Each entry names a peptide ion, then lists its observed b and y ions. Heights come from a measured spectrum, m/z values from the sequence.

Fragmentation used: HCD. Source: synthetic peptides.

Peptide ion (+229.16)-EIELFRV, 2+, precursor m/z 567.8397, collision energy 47
601.3395 : 10000 (b3+)
359.2128 : 5698 (b1+)
472.2969 : 3999 (b2+)
714.4235 : 2300 (b4+)
534.3398 : 900 (y4+)
274.1874 : 600 (y2+)
776.4665 : 500 (y6+)
421.2558 : 400 (y3+)
118.0863 : 200 (y1+)
663.3824 : 200 (y5+)
509.3002 : 100 (b6++)

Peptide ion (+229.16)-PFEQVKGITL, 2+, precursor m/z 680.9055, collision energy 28
615.3582 : 10000 (b9++)
564.8344 : 6665 (b8++)
508.2923 : 5557 (b7++)
233.1496 : 3333 (y2+)

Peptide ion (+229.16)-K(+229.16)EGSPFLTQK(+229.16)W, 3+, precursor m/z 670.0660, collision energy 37
552.8263 : 10000 (b6++)
791.4613 : 8198 (y4+)
430.7657 : 5200 (b4++)
562.3550 : 4299 (y2+)
904.5453 : 3501 (y5+)
690.4136 : 3201 (y3+)
609.3683 : 3101 (b7++)
860.5242 : 2700 (b4+)
1148.6665 : 2500 (y7+)
659.8922 : 2200 (b8++)
1217.7294 : 2100 (b7+)
358.7390 : 2000 (b2++)
387.2497 : 1700 (b3++)
1104.6454 : 1700 (b6+)
723.9215 : 1600 (b9++)
205.0972 : 1300 (y1+)
1051.6138 : 1300 (y6+)
574.8369 : 900 (y7++)
1235.6986 : 900 (y8+)
479.2921 : 800 (b5++)
1446.8357 : 700 (b9+)

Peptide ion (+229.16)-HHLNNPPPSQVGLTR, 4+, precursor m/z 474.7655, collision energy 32
423.2326 : 10000 (b5++)
446.2722 : 5298 (y4+)
471.7590 : 4299 (b6++)
545.3406 : 2700 (y5+)
845.4579 : 1700 (b5+)
175.1190 : 500 (y1+)
408.5543 : 500 (b9+++)
504.2880 : 500 (b2+)
673.3992 : 500 (y6+)
276.1666 : 400 (y2+)
366.2112 : 400 (b4++)
367.2291 : 400 (b1+)
389.2507 : 400 (y3+)
520.2854 : 400 (b7++)
612.3278 : 400 (b9++)
760.4312 : 400 (y7+)
676.3571 : 300 (b10++)
252.6477 : 200 (b2++)
309.1897 : 200 (b3++)
314.8418 : 200 (b6+++)
347.1927 : 200 (b7+++)
429.2456 : 200 (y8++)
617.3721 : 200 (b3+)
731.4150 : 200 (b4+)
857.4839 : 200 (y8+)
942.5107 : 200 (b6+)
273.1739 : 100 (y5++)

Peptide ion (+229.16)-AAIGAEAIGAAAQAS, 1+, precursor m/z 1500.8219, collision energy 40
372.2444 : 10000 (b2+)
742.4297 : 7402 (b6+)
301.2073 : 6099 (b1+)
542.3500 : 5200 (b4+)
485.3285 : 4299 (b3+)
613.3871 : 4199 (b5+)
813.4668 : 3601 (b7+)
983.5723 : 1100 (b9+)
926.5508 : 800 (b8+)
1054.6094 : 400 (b10+)
1125.6465 : 200 (b11+)

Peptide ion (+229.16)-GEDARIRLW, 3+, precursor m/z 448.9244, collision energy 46
531.2612 : 10000 (b3+)
416.2343 : 4399 (b2+)
287.1917 : 2700 (b1+)
587.3664 : 2300 (y4+)
205.0972 : 1300 (y1+)
474.2823 : 1200 (y3+)
407.7560 : 1000 (y6++)
379.7034 : 900 (b5++)
602.2983 : 900 (b4+)
318.1812 : 600 (y2+)
372.2374 : 300 (y5++)
436.2454 : 200 (b6++)
465.2694 : 200 (y7++)
871.4835 : 100 (b6+)